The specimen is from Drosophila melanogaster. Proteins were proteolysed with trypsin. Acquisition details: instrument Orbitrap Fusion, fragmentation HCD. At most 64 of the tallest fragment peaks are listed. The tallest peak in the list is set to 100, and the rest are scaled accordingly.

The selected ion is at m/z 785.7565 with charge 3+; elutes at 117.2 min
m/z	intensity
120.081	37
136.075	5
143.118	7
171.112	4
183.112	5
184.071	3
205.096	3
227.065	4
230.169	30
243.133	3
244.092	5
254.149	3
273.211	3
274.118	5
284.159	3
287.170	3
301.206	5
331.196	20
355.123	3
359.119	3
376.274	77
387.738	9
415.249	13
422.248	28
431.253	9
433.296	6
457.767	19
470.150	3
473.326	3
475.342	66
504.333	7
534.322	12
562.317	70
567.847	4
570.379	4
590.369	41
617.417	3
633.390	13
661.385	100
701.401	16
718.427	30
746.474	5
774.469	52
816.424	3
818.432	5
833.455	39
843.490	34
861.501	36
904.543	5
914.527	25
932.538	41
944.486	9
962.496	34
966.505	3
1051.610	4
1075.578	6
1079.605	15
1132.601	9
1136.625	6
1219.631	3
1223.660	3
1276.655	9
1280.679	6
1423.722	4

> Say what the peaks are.
376.274 is y1+ +K(+229.16); 475.342 is y2+ +V; 590.369 is y3+ +D; 718.427 is y4+ +Q; 833.455 is y5+ +D; 962.496 is y6+ +E; 1075.578 is y7+ +L; 1132.601 is y8+ +G; 1219.631 is y9+ +S; 1276.655 is y10+ +G; 1423.722 is y11+ +F; 301.206 is b1+ +(+229.16)-A; 415.249 is b2+ +N; 562.317 is b3+ +F; 661.385 is b4+ +V; 774.469 is b5+ +I; 861.501 is b6+ +S; 932.538 is b7+ +A; 1079.605 is b8+ +F; 1136.625 is b9+ +G; 1223.660 is b10+ +S; 1280.679 is b11+ +G; 701.401 is y4-NH3+; 816.424 is y5-NH3+; 944.486 is y6-H2O+; 843.490 is b6-H2O+; 914.527 is b7-H2O+; 273.211 is a1+; 534.322 is a3+; 633.390 is a4+; 746.474 is a5+; 904.543 is a7+; 1051.610 is a8+; 143.118 is internal GL-CO; 171.112 is internal GL; 205.096 is internal FG; 243.133 is internal LE; 244.092 is internal DQ; 359.119 is internal DQD; 120.081 is imm. F; 230.169 is intact tag

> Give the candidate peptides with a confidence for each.
  (+229.16)-ANFVISAFGSGLEDQDVK(+229.16): firm

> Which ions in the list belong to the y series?
y1, y2, y3, y4, y5, y6, y7, y8, y9, y10 and y11.

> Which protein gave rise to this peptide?
Dihydropyrimidine dehydrogenase [NADP(+)] (su(r), Q4TWT4), residues 430 to 447.

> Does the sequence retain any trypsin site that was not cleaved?
Count: 0.

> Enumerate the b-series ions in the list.
b1, b2, b3, b4, b5, b6, b7, b8, b9, b10 and b11.